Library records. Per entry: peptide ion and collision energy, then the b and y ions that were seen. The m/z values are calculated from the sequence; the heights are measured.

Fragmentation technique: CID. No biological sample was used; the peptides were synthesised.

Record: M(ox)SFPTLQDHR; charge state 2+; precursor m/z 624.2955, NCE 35
peak 235.075 / 14 = b2
peak 312.178 / 20 = y2
peak 382.143 / 32 = b3
peak 427.205 / 6 = y3
peak 433.728 / 11 = y7²⁺
peak 507.262 / 25 = y8²⁺
peak 537.240 / 1 = b9²⁺
peak 550.778 / 1 = y9²⁺
peak 555.263 / 14 = y4
peak 580.244 / 2 = b5
peak 668.347 / 6 = y5
peak 693.328 / 2 = b6
peak 769.395 / 5 = y6
peak 821.386 / 2 = b7
peak 866.448 / 100 = y7
peak 936.413 / 8 = b8
peak 1013.516 / 7 = y8
peak 1073.472 / 3 = b9
peak 1100.548 / 2 = y9

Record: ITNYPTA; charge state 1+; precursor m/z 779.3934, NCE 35
peak 288.155 / 42 = y3
peak 329.182 / 15 = b3
peak 451.219 / 22 = y4
peak 492.245 / 100 = b4
peak 565.262 / 11 = y5
peak 589.298 / 11 = b5
peak 666.309 / 5 = y6
peak 690.346 / 15 = b6

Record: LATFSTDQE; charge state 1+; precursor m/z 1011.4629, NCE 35
peak 391.146 / 4 = y3
peak 433.245 / 6 = b4
peak 492.194 / 10 = y4
peak 520.277 / 1 = b5
peak 579.226 / 58 = y5
peak 621.324 / 11 = b6
peak 726.294 / 52 = y6
peak 736.351 / 100 = b7
peak 827.342 / 82 = y7
peak 864.410 / 95 = b8
peak 898.379 / 6 = y8

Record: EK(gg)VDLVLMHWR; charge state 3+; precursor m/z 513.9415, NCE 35
peak 175.119 / 4 = y1
peak 249.632 / 10 = y3²⁺
peak 315.152 / 23 = y4²⁺
peak 350.187 / 1 = b5²⁺
peak 361.198 / 35 = y2
peak 372.188 / 49 = b2
peak 399.721 / 2 = b6²⁺
peak 421.229 / 11 = y6²⁺
peak 456.263 / 4 = b7²⁺
peak 477.771 / 100 = y7²⁺
peak 498.257 / 64 = y3
peak 535.284 / 16 = y8²⁺
peak 584.818 / 62 = y9²⁺
peak 586.283 / 12 = b4
peak 590.313 / 3 = b9²⁺
peak 629.298 / 60 = y4
peak 683.353 / 4 = b10²⁺
peak 699.367 / 3 = b5
peak 705.887 / 7 = y10²⁺
peak 742.382 / 47 = y5
peak 798.436 / 5 = b6
peak 841.450 / 3 = y6
peak 911.520 / 3 = b7

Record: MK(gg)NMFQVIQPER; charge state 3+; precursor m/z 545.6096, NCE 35
peak 175.119 / 6 = y1
peak 201.111 / 6 = y3²⁺
peak 244.618 / 2 = b3²⁺
peak 265.140 / 3 = y4²⁺
peak 304.162 / 2 = y2
peak 310.138 / 2 = b4²⁺
peak 321.682 / 24 = y5²⁺
peak 371.216 / 11 = y6²⁺
peak 374.186 / 7 = b2
peak 383.672 / 11 = b5²⁺
peak 401.214 / 94 = y3
peak 435.246 / 12 = y7²⁺
peak 447.702 / 55 = b6²⁺
peak 488.229 / 43 = b3
peak 497.236 / 85 = b7²⁺
peak 508.780 / 7 = y8²⁺
peak 529.273 / 100 = y4
peak 553.778 / 20 = b8²⁺
peak 574.300 / 3 = y9²⁺
peak 617.807 / 82 = b9²⁺
peak 619.269 / 15 = b4
peak 631.322 / 11 = y10²⁺
peak 642.357 / 75 = y5
peak 730.855 / 5 = b11²⁺
peak 741.425 / 43 = y6
peak 752.390 / 5 = y11²⁺
peak 766.337 / 14 = b5
peak 869.484 / 9 = y7
peak 894.396 / 23 = b6
peak 993.464 / 23 = b7
peak 1106.549 / 3 = b8
peak 1234.607 / 2 = b9

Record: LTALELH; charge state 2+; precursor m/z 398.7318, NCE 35
peak 156.077 / 3 = y1
peak 215.139 / 42 = b2
peak 269.161 / 7 = y2
peak 286.176 / 3 = b3
peak 291.666 / 3 = y5²⁺
peak 342.190 / 2 = y6²⁺
peak 511.287 / 15 = y4
peak 528.303 / 2 = b5
peak 582.325 / 100 = y5
peak 683.372 / 11 = y6

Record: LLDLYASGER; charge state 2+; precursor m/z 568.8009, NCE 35
peak 175.119 / 3 = y1
peak 227.175 / 25 = b2
peak 304.162 / 4 = y2
peak 342.202 / 36 = b3
peak 361.183 / 24 = y3
peak 448.215 / 40 = y4
peak 455.286 / 31 = b4
peak 512.259 / 3 = y9²⁺
peak 519.252 / 72 = y5
peak 618.350 / 38 = b5
peak 682.315 / 87 = y6
peak 689.387 / 25 = b6
peak 776.419 / 15 = b7
peak 795.400 / 22 = y7
peak 833.440 / 3 = b8
peak 910.427 / 100 = y8
peak 962.483 / 6 = b9
peak 1023.511 / 3 = y9

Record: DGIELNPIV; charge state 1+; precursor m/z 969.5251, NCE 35
peak 328.223 / 11 = y3
peak 415.182 / 6 = b4
peak 442.266 / 24 = y4
peak 528.266 / 11 = b5
peak 555.350 / 9 = y5
peak 642.309 / 100 = b6
peak 684.393 / 7 = y6
peak 739.362 / 17 = b7
peak 797.477 / 2 = y7
peak 852.446 / 89 = b8
peak 854.498 / 4 = y8